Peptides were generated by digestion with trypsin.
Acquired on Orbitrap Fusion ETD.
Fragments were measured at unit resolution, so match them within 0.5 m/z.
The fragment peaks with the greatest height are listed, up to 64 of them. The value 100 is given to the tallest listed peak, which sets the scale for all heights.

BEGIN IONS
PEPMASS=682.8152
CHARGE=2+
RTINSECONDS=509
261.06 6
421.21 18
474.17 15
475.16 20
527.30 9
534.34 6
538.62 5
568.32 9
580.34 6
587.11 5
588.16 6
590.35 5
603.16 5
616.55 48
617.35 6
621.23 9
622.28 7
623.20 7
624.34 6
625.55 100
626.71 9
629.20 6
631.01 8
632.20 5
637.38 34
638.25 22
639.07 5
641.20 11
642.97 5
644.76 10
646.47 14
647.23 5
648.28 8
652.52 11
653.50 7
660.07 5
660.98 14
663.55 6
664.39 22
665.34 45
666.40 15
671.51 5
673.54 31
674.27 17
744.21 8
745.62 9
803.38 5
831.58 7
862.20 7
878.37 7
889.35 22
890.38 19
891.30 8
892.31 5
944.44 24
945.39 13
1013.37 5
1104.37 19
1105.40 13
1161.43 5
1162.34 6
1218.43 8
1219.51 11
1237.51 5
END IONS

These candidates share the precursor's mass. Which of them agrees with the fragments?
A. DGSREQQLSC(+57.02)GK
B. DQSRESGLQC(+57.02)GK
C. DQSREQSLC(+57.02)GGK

DQSREQSLC(+57.02)GGK (C). Matched b and y ions by option: 6 for A, 5 for B and 13 for C.

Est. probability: 0.99
Fragment ions: y(3) (261.06), y(4) (421.21), y(5) (534.34), a(5) (588.16), y(6)-H2O (603.16), b(5) or y(11)-H2O²⁺ (616.55), y(6) (621.23), y(11)²⁺ (625.55), prec-H2O²⁺ (673.54), b(6) (744.21), a(7) (803.38), y(8) (878.37), b(8) (944.44), b(8) iso1 (945.39), b(9) (1104.37), b(9) iso1 (1105.40), b(10) (1161.43), b(11) (1218.43)